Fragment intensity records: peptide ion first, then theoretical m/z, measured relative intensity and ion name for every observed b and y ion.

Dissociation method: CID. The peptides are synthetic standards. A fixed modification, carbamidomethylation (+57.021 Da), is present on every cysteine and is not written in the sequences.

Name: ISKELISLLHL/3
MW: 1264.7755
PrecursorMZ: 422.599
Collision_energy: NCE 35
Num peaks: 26
132.102 1 y1+
201.123 8 b2+
248.168 3 y4++
269.161 3 y2+
286.176 3 b5++
291.684 25 y5++
342.718 45 b6++
348.226 7 y6++
382.245 25 y3+
386.234 7 b7++
404.768 8 y7++
442.776 3 b8++
458.261 2 b4+
469.289 1 y8++
495.329 15 y4+
499.318 1 b9++
533.337 12 y9++
571.345 28 b5+
576.853 90 y10++
582.361 100 y5+
684.429 17 b6+
695.445 2 y6+
771.461 4 b7+
808.529 1 y7+
884.545 1 b8+
937.572 1 y8+

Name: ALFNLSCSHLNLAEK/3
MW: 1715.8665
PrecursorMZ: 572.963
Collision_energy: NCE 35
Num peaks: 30
185.128 4 b2+
230.642 1 y4++
276.155 1 y2+
332.197 2 b3+
347.193 1 y3+
446.240 1 b4+
456.251 1 y8++
460.277 1 y4+
515.742 1 b9++
536.266 4 y9++
559.324 4 b5+
574.320 1 y5+
579.782 6 y10++
629.306 1 b11++
636.324 7 y11++
646.356 1 b6+
687.404 1 y6+
693.346 21 y12++
721.366 1 b13++
766.880 100 y13++
785.888 1 b14++
806.387 1 b7+
823.422 1 y14++
824.462 1 y7+
893.419 1 b8+
911.495 1 y8+
1071.525 1 y9+
1143.562 1 b10+
1158.557 1 y10+
1257.604 1 b11+

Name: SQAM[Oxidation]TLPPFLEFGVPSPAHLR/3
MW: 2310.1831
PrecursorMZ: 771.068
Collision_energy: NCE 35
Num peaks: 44
213.135 1 y3++
216.098 1 b2+
248.653 1 y4++
287.135 3 b3+
288.203 1 y2+
297.180 1 y5++
340.696 1 y6++
389.222 7 y7++
425.262 1 y3+
434.170 3 b4+
438.756 1 y8++
467.267 1 y9++
496.299 1 y4+
535.218 2 b5+
540.801 2 y10++
593.352 4 y5+
605.322 1 y11++
648.302 19 b6+
661.864 1 y12++
680.384 2 y6+
735.399 1 y13++
745.355 2 b7+
777.437 41 y7+
832.451 100 y15++
842.408 1 b8+
876.505 2 y8+
888.993 20 y16++
933.526 5 y9+
989.476 1 b9+
1012.501 1 b19++
1080.595 2 y10+
1102.560 1 b10+
1112.583 1 y20++
1209.637 1 y11+
1231.603 1 b11+
1322.722 1 y12+
1378.671 1 b12+
1435.693 1 b13+
1469.790 1 y13+
1534.761 1 b14+
1566.843 1 y14+
1663.896 1 y15+
1718.846 1 b16+
1878.027 1 y17+